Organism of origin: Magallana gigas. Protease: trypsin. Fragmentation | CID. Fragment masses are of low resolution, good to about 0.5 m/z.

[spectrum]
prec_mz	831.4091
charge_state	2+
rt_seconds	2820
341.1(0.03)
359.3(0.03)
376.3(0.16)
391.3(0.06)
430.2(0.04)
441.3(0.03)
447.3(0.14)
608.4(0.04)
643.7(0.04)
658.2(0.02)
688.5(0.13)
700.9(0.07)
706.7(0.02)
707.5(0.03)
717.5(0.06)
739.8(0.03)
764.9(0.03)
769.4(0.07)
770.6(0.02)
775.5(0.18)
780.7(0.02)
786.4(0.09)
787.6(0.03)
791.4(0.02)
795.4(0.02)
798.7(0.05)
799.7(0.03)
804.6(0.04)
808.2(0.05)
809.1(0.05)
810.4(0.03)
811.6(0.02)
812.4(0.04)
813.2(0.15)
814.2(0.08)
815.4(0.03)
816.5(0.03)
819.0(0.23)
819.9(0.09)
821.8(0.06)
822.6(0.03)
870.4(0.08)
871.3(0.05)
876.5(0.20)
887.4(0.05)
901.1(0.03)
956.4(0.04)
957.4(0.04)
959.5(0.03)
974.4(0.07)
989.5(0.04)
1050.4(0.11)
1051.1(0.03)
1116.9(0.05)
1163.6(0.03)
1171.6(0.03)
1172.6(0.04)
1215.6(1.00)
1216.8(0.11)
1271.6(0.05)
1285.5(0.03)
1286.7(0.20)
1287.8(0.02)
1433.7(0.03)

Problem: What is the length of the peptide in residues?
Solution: 15 amino acid residues.

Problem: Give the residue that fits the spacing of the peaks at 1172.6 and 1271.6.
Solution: The two peaks differ by 99.0; this matches valine (V), residue mass 99.1.

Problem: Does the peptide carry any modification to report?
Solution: None.

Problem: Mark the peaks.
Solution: 391.3 -> y3 +SER; 688.5 -> y6 +PTV; 775.5 -> y7 +S; 876.5 -> y8 +T; 989.5 -> y9 +I; 1215.6 -> y11 +PE; 608.4 -> y11^2; 1286.7 -> y12 +A; 1433.7 -> y13 +F; 717.5 -> y13^2; 376.3 -> b3 +NNF; 447.3 -> b4 +A; 786.4 -> b7 +PEI; 887.4 -> b8 +T; 974.4 -> b9 +S; 1172.6 -> b11 +PT; 1271.6 -> b12 +V; 359.3 -> b3-17; 430.2 -> b4-17; 769.4 -> b7-17; 870.4 -> b8-17; 956.4 -> b9-18; 871.3 -> b8-17 M+1; 1216.8 -> y11 M+1; 1287.8 -> y12 M+1

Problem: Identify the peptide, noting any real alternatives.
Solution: NNFAPEITSPTVSER 99%

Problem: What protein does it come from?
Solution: Cadherin domain-containing protein (A0A8W8I323), residues 1996 to 2010.